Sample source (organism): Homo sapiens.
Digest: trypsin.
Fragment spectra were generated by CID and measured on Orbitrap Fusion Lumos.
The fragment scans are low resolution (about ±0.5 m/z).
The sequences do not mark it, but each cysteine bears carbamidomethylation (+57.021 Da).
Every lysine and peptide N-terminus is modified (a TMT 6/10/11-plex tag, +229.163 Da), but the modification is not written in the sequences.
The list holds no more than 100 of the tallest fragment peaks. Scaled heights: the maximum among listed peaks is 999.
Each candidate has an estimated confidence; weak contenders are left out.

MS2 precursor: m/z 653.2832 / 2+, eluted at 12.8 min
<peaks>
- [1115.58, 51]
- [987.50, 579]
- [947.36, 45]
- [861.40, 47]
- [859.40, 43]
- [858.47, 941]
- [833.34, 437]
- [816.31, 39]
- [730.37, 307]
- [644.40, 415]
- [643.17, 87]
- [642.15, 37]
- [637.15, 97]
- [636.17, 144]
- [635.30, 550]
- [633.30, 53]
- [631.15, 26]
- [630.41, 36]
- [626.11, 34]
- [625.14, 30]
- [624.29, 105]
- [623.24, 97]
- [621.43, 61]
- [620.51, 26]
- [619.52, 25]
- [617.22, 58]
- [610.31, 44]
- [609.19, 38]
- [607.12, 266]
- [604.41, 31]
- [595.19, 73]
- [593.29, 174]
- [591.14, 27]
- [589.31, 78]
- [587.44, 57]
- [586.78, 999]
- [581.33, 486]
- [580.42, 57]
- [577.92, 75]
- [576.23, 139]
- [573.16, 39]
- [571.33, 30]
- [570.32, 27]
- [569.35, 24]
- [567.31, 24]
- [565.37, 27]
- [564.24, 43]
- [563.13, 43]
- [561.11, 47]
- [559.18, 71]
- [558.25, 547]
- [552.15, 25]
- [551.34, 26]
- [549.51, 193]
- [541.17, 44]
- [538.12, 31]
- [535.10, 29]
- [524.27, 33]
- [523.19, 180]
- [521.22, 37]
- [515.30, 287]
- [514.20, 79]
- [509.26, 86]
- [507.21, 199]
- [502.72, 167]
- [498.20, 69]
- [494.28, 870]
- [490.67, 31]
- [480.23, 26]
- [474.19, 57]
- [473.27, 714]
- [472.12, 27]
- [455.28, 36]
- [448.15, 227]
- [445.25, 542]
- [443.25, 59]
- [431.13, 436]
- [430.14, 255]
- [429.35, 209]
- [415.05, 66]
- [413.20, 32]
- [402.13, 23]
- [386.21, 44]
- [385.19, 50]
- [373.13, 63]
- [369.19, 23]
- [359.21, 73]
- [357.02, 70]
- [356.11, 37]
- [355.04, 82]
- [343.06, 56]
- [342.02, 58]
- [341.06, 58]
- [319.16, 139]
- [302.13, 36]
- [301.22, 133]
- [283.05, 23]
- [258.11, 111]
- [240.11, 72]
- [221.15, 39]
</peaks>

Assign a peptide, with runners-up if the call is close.
- ENPCQEQGD - 99%

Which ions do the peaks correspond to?
319.16 (y_3); 448.15 (y_4); 576.23 (y_5); 833.34 (y_7); 947.36 (y_8); 359.21 (b_1); 473.27 (b_2); 570.32 (b_3); 730.37 (b_4); 858.47 (b_5); 987.50 (b_6); 1115.58 (b_7); 301.22 (y_3-H2O); 430.14 (y_4-H2O); 431.13 (y_4-NH3); 816.31 (y_7-NH3); 455.28 (b_2-H2O); 445.25 (a_2); 644.40 (p-H2O++); 474.19 (b_2 isotope); 859.40 (b_5 isotope)

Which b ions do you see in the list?
b1, b2, b3, b4, b5, b6 and b7.

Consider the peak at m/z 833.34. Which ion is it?
The annotation at m/z 833.34 is y_7, which stands for the last 7 residues (PCQEQGD), charge 1+.

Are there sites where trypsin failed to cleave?
No missed sites.